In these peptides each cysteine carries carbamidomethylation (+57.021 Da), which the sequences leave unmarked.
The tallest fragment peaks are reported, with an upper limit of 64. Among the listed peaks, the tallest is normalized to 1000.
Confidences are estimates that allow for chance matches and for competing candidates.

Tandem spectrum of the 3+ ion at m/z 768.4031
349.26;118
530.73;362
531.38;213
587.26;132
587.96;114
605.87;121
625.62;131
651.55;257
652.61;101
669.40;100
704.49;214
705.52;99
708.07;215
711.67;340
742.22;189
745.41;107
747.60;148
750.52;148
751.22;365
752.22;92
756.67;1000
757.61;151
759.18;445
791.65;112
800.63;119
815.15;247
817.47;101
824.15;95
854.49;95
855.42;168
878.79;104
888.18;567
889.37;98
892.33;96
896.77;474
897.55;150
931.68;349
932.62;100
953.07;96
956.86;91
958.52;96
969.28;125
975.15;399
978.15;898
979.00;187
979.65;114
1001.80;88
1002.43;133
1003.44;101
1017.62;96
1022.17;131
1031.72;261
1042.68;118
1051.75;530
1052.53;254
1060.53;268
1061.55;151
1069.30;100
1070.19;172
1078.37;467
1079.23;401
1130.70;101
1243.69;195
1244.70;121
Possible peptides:
#1 NSFYYDVLKLPSTASQTQIK, 99%
PTMs: none; Elemental formula: C105H163N25O33; Calculated mass: 2302.1845 Da; Mass error: +1.3 ppm; Share of listed intensity explained: 37%; Bonds covered: 10 of 19; Residues the ladder does not order: N1-S2, D6-V7, P11-A14, S15-T17, Q18-K20
Fragment assignments: 349.26 [b3], 530.73 [y10^2+], 587.26 [y11^2+], 651.55 [y12^2+], 704.49 [y6], 705.52 [y6 isotope], 708.07 [y13^2+], 791.65 [b14-H2O^2+], 800.63 [b14^2+], 815.15 [y15^2+], 896.77 [y16^2+], 958.52 [b17^2+], 978.15 [y17^2+], 1002.43 [b8], 1003.44 [b8 isotope], 1051.75 [y18^2+], 1060.53 [y10], 1061.55 [y10 isotope], 1070.19 [b19-H2O^2+], 1130.70 [b9], 1243.69 [b10], 1244.70 [b10 isotope]

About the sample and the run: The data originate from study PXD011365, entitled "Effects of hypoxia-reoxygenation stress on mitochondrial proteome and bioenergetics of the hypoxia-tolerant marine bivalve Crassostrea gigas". The origin of the sample is Magallana gigas. Sample conditions: material: gill mitochondria; extract: phosphoprotein-enriched mitochondrial proteins. Digested with trypsin. Fragment masses are of low resolution, good to about 0.5 m/z.